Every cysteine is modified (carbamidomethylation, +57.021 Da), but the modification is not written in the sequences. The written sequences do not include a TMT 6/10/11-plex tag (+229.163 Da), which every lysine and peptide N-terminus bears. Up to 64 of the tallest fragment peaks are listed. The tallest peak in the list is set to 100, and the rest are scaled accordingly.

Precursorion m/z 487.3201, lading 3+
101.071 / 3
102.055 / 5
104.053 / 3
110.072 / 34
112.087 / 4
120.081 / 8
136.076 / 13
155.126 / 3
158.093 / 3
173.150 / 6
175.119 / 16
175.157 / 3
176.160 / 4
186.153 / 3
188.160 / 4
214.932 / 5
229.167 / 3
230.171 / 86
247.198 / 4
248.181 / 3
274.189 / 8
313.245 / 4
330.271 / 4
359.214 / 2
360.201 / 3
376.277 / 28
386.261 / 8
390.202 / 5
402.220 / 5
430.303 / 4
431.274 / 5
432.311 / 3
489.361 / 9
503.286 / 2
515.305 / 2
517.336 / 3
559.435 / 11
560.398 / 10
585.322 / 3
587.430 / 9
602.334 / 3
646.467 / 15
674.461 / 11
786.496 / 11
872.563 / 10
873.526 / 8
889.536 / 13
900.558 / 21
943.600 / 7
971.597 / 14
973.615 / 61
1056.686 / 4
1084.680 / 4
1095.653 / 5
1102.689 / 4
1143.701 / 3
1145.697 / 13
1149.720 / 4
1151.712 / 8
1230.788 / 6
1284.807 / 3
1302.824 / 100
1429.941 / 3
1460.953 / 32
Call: KSPEALK
Reliability: secure, 99%
Other contenders: -
PTMs: only the fixed ones
Elemental formula: C58[13C]12H121N12[15N]3O17
Theoretical neutral mass: 1458.9378 Da
Precursor mass error: +0.4 ppm
Explained intensity: 39%
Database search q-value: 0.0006
From protein: Histone acetyltransferase KAT6A (KAT6A, Q92794)
Position in protein: 953-959
Precursor neutral mass: 1458.938 Da
Fragment annotation: 102.055 E immonium, 230.171 whole tag, 376.277 y1, 386.261 b3++, 489.361 y2, 559.435 a1, 560.398 y3, 587.430 b1, 646.467 a2, 674.461 b2, 786.496 y5, 872.563 a4, 873.526 y6, 900.558 b4, 943.600 a5, 971.597 b5, 1056.686 a6, 1084.680 b6

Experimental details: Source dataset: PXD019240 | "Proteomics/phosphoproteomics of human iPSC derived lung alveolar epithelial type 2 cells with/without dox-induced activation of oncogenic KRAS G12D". The sample was taken from Homo sapiens. Conditions of this sample: strain: iPSC line with NKX2-1 GFP and SFTPC tdTomato reporters; material: iPSC-derived alveolar epithelial type 2 cells; genotype: doxycycline-inducible KRAS G12D in AAVS1; extract: whole proteome; tmt mix: doxycycline vs vehicle. Proteolytic enzyme: trypsin. MS/MS acquired on Q Exactive HF-X. Multiply charged fragments may be listed at their singly charged m/z, since the data were charge-deconvoluted.